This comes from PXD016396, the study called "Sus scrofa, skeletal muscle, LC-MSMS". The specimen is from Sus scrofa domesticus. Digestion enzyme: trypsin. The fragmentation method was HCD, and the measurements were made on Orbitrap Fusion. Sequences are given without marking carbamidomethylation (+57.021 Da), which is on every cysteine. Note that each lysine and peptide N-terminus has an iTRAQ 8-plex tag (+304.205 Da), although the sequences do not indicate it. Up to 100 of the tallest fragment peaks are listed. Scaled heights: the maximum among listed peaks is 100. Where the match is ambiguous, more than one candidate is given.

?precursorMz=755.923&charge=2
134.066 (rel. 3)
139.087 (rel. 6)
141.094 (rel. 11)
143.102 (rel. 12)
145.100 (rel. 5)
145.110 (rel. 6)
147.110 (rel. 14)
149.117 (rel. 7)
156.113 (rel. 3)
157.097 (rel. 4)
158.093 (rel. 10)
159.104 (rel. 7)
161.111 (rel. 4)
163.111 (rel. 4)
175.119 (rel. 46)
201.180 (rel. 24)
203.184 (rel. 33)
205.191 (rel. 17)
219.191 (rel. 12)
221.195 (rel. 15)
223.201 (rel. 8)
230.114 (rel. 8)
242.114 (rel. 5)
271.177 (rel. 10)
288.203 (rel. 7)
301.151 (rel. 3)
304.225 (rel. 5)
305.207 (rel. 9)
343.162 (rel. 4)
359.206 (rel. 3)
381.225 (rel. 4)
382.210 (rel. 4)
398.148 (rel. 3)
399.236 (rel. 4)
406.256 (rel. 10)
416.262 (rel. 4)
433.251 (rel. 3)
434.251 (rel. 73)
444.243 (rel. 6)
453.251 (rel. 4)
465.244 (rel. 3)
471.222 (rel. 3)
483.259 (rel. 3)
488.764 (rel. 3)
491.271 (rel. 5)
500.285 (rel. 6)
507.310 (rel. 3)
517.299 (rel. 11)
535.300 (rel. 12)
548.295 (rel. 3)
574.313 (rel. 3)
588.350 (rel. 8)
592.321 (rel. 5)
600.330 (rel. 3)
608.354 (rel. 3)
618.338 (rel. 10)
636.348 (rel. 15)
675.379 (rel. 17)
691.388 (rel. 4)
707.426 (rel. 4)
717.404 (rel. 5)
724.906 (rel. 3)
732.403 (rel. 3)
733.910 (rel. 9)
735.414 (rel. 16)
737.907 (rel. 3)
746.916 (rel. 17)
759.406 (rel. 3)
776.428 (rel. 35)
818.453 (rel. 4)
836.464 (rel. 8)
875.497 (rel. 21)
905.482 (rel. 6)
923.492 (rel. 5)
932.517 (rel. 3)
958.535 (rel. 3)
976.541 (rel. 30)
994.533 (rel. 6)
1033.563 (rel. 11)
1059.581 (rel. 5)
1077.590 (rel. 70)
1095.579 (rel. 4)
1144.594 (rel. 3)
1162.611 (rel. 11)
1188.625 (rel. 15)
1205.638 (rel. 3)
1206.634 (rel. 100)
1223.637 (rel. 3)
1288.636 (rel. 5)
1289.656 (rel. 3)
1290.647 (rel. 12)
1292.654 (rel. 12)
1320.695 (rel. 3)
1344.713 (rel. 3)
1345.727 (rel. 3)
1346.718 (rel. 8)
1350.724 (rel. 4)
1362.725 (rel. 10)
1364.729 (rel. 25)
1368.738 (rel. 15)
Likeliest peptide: ETTVTSATQIR
Certainty: confident, 99%
PTMs: only the fixed ones | Formula: C56[13C]7H111N18[15N]O23 | Calculated mass: 1509.8305 Da | Explained intensity: 58% | Bond coverage: 10 of 10 | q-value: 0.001 | Neutral mass: 1509.831 Da | Residues the ladder does not order: none
What each peak is: 158.09 y_1-NH3; 175.12 y_1; 230.11 int TQ; 271.18 y_2-NH3; 288.20 y_2; 301.15 int ATQ; 399.24 y_3-NH3; 406.26 a_1; 416.26 y_3; 434.25 b_1; 500.29 y_4-NH3; 507.31 a_2; 517.30 y_4; 535.30 b_2; 588.35 y_5; 608.35 a_3; 618.34 b_3-H2O; 636.35 b_3; 675.38 y_6; 707.43 a_4; 717.40 b_4-H2O; 735.41 b_4; 746.92 precursor-H2O 2+; 759.41 y_7-NH3; 776.43 y_7; 818.45 b_5-H2O; 836.46 b_5; 875.50 y_8; 905.48 b_6-H2O; 923.49 b_6; 958.54 y_9-H2O; 976.54 y_9; 994.53 b_7; 1059.58 y_10-H2O; 1077.59 y_10; 1095.58 b_8; 1205.64 b_9-H2O; 1206.63 b_9-NH3; 1223.64 b_9